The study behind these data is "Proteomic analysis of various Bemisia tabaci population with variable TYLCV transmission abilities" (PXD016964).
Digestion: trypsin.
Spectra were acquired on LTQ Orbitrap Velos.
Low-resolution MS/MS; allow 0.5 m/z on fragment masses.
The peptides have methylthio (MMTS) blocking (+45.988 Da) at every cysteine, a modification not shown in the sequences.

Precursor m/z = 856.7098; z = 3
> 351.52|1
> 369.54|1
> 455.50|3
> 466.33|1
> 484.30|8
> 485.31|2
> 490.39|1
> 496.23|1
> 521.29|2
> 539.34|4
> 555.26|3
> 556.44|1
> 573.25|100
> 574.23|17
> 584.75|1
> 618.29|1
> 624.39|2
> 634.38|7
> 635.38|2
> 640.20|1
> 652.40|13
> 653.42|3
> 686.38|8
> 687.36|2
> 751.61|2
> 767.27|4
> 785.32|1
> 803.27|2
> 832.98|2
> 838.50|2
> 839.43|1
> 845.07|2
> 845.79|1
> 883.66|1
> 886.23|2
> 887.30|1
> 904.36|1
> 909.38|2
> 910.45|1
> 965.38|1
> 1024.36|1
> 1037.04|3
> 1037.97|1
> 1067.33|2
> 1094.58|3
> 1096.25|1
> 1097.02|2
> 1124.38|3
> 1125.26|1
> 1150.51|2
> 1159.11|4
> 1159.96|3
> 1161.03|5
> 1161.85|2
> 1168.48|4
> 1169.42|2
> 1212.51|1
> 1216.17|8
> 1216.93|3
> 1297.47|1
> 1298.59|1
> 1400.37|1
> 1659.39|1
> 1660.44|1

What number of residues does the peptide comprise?
23 residues in total.

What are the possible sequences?
HNEDGSYTYGFEGSDGSFKIETK, 0.99

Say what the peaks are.
ion	m/z
y8++	455.50
b16+++	573.25
y19++	1037.04
b9+	1067.33
b10+	1124.38
b10+ 13C	1125.26
y21++	1159.11
b21++	1161.03
y11+	1168.48
y11+ 13C	1169.42
y22++	1216.17